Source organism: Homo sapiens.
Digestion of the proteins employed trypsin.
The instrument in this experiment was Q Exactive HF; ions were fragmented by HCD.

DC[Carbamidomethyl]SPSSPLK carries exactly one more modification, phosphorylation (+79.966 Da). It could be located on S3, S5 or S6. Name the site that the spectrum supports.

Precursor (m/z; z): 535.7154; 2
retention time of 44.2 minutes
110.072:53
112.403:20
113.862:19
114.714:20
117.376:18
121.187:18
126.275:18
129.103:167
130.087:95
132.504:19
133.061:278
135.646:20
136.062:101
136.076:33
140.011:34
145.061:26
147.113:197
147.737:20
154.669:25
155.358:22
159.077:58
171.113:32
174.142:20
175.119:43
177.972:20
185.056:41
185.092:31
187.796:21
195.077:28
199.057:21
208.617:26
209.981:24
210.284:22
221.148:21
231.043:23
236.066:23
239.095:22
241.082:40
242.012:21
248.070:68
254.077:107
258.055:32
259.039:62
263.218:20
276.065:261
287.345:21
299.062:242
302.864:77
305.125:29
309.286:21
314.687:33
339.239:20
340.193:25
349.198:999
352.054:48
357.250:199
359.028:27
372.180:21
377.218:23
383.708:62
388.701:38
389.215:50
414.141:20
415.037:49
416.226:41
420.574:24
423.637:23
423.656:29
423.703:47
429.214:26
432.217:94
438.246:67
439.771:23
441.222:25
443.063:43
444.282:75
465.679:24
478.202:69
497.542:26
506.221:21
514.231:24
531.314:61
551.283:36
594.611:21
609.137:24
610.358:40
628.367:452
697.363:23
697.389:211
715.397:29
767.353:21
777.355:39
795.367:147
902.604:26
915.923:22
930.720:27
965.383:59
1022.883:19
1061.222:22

The ions b3+ at 443.063, y5+ at 531.314 and y6+ at 628.367 fit S3 and not S5. Checked against y4+ at 444.282, y5+ at 531.314 and y6+ at 628.367: S3 fits, no fit for S6. site: S3 | peptide: DC[Carbamidomethyl]S[Phospho]PSSPLK.

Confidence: 99%
Peaks accounted for:
- y1+ +K, 147.113
- y3+ +PL, 357.250
- y4+ +S, 444.282
- y5+ +S, 531.314
- y6+ +P, 628.367
- y6++, 314.687
- y7+ +S[Phospho], 795.367
- y8++ +C[Carbamidomethyl], 478.202
- b2+ +DC[Carbamidomethyl], 276.065
- b3+ +S[Phospho], 443.063
- y1-H2O+, 129.103
- y1-NH3+, 130.087
- y3-H2O+, 339.239
- y6-H2O+, 610.358
- y7-H3PO4+, 697.389
- y7-H2O+, 777.355
- y7-H3PO4++, 349.198
- y8-H3PO4++, 429.214
- b2-H2O+, 258.055
- b5-H2O+, 609.137
- a2+, 248.070
- PS internal, 185.092